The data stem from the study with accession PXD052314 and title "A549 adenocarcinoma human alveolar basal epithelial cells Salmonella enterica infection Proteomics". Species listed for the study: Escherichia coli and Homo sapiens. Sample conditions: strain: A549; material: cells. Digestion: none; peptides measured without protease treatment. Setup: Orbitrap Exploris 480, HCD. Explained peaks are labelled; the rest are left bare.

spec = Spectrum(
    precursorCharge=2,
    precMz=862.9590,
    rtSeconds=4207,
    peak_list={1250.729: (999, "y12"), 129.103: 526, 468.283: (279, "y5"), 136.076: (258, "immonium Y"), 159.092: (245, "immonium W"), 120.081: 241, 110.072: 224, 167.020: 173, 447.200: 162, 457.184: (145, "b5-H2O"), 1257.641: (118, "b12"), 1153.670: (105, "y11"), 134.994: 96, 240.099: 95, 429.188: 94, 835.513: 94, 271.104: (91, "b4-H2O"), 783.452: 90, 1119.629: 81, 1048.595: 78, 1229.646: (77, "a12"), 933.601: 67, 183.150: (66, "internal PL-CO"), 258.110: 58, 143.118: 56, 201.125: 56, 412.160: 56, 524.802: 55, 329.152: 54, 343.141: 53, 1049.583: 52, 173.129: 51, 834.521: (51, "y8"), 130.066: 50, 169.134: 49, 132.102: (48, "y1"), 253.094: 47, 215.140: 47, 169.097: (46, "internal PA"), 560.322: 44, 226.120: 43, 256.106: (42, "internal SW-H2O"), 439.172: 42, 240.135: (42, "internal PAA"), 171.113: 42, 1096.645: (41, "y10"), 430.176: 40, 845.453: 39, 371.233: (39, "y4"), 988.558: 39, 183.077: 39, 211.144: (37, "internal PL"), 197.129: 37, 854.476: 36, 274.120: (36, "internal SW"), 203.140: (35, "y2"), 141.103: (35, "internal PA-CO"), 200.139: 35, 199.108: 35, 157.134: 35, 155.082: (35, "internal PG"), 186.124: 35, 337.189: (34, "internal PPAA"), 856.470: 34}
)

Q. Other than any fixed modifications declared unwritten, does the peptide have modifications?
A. No modification to report.

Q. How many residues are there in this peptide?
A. Its length is 17 residues.

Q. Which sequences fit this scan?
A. GGSSWPGYVRPLPPAAI, probability 99%